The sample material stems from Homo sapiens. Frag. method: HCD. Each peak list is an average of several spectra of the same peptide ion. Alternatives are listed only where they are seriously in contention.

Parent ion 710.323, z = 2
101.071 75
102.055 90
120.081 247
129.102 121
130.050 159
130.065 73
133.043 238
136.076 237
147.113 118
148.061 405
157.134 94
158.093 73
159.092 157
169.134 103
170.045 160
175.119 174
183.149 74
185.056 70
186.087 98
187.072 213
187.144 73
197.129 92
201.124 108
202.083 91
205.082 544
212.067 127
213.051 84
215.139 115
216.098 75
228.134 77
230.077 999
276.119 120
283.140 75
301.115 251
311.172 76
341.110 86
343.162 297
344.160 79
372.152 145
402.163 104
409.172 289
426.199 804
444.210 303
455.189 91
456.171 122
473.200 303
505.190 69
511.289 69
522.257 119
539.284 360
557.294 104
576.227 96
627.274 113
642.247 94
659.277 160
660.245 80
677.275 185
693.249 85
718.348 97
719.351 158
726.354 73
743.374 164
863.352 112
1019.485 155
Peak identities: 148.061 -> y1 +E; 205.082 -> y2 +G; 276.119 -> y3 +A; 505.190 -> y5 +DN; 576.227 -> y6 +A; 677.275 -> y7 +T; 863.352 -> y8 +W; 230.077 -> b2 +DN; 343.162 -> b3 +L; 444.210 -> b4 +T; 557.294 -> b5 +L; 743.374 -> b6 +W; 130.050 -> y1-H2O; 187.072 -> y2-H2O; 372.152 -> y4-H2O; 660.245 -> y7-NH3; 212.067 -> b2-H2O; 213.051 -> b2-NH3; 426.199 -> b4-H2O; 539.284 -> b5-H2O; 726.354 -> b6-NH3; 202.083 -> a2; 158.093 -> internal-NA-CO; 186.087 -> internal-NA; 187.144 -> internal-LT-CO; 197.129 -> internal-LT-H2O; 215.139 -> internal-LT; 228.134 -> internal-NL; 301.115 -> internal-ADN; 402.163 -> internal-TADN; 102.055 -> imm. E; 159.092 -> imm. W; 344.160 -> b3 M+1
Best hit: DNLTLWTADNAGE
Posterior probability: 99%
Mods: none
Chemical formula: C60H90N16O24